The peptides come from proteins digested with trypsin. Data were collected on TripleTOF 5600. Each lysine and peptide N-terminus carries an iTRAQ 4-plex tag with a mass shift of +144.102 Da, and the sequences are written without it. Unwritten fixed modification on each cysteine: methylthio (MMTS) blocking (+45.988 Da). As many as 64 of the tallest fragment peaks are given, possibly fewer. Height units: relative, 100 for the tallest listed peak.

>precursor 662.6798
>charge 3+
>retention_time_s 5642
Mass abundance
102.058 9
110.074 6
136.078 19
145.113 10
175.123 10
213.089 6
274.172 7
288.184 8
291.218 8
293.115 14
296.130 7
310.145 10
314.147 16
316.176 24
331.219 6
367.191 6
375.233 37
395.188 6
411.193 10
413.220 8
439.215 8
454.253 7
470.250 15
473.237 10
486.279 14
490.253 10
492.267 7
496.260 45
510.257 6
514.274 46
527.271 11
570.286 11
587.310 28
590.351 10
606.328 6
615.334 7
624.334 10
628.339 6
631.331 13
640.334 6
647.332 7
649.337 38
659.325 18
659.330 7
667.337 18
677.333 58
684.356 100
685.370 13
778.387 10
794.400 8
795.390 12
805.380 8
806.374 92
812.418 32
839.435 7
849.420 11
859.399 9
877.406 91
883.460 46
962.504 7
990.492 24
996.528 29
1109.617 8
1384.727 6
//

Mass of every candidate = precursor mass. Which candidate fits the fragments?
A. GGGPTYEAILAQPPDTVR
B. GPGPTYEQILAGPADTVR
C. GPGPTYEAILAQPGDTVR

Choice A, GGGPTYEAILAQPPDTVR. Counting the matched b and y ions gives 15 for A, 2 for B and 2 for C.

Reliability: 99%
Identified fragments: [(136.078, "immonium Y"), (288.184, "a(3)"), (316.176, "b(3)"), (375.233, "y(3)"), (413.220, "b(4)"), (473.237, "y(4)-17"), (486.279, "a(5)"), (490.253, "y(4)"), (496.260, "b(5)-18"), (514.274, "b(5)"), (570.286, "y(5)-17"), (587.310, "y(5)"), (649.337, "a(6)"), (659.325, "b(6)-18"), (667.337, "y(6)-17"), (677.333, "b(6)"), (684.356, "y(6)"), (778.387, "y(14)-18^2+"), (794.400, "y(7)-18"), (795.390, "y(7)-17"), (806.374, "b(7)"), (812.418, "y(7)"), (849.420, "a(8)"), (859.399, "b(8)-18"), (877.406, "b(8)"), (883.460, "y(8)"), (962.504, "a(9)"), (990.492, "b(9)"), (996.528, "y(9)"), (1109.617, "y(10)")]